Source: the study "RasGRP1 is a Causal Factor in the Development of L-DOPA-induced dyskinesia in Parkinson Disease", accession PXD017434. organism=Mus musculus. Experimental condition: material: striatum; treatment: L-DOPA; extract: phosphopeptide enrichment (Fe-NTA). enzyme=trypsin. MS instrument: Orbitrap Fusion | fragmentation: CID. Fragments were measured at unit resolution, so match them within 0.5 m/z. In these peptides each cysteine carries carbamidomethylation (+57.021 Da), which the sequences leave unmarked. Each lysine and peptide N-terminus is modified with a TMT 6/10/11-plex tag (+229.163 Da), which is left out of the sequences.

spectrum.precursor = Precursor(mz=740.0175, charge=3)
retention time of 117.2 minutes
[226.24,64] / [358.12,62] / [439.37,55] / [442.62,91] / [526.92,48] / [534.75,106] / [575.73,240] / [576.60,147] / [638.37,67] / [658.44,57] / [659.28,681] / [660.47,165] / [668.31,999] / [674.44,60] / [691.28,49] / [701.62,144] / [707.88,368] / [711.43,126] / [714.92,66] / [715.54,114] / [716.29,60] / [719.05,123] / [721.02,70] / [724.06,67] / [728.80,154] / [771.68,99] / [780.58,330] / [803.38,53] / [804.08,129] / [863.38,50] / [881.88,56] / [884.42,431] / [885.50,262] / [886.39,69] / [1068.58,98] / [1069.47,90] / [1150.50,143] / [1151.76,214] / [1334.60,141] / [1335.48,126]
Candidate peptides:
* QPGFPQPSPSDDPSLS[+79.9663]PR (tentative, 40%)
* QPGFPQPSPS[+79.9663]DDPSLSPR (tentative, 40%)
* QPGFPQPSPSDDPS[+79.9663]LSPR (speculative, 10%)
Same sequence; the site is what is uncertain.
Protein match: Protein phosphatase 1 regulatory subunit 14A (Ppp1r14a, Q91VC7)
Protein positions: 121-138
Precursor neutral mass: 2217.031 Da
Explained peaks under the best match: b6 at 884.42 | y14^2+ at 780.58 | b6 isotope at 885.50 | y10^2+ at 575.73 | y10 at 1150.50 | y12 at 1334.60 | y12 isotope at 1335.48 | b8^2+ at 534.75 | b8 at 1068.58 | y6-H3PO4 at 638.37 | b1 at 358.12 | y3 at 439.37 | y10-H3PO4^2+ at 526.92